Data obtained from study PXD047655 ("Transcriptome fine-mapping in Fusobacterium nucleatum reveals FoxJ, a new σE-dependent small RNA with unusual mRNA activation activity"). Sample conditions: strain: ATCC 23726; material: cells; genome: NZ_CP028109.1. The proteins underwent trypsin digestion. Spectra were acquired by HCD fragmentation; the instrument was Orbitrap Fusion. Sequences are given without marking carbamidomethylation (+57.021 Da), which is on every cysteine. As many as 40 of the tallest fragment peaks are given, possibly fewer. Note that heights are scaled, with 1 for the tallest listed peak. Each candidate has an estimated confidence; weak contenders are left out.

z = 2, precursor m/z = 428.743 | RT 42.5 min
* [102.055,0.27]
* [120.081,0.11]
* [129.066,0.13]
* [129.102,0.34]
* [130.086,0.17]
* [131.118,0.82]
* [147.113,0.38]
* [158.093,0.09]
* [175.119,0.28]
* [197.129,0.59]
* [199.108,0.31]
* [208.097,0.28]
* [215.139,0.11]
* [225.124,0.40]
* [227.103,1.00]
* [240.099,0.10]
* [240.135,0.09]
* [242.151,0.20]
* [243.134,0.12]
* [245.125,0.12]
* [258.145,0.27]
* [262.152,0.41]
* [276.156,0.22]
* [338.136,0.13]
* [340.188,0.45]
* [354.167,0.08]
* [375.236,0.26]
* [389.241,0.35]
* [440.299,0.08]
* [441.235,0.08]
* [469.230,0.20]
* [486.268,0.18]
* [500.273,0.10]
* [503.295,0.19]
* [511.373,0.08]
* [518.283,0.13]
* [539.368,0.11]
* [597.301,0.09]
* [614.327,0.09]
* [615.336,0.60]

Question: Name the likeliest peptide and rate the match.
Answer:
* LQPELEK (prob. 98%)

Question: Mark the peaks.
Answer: 147.113: y1; 276.156: y2; 389.241: y3; 518.283: y4; 615.336: y5; 242.151: b2; 129.102: y1-H2O; 130.086: y1-NH3; 258.145: y2-H2O; 500.273: y4-H2O; 225.124: b2-NH3; 340.188: PEL internal; 469.230: PELE internal; 102.055: imm(E)

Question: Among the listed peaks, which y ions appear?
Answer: y1, y2, y3, y4 and y5.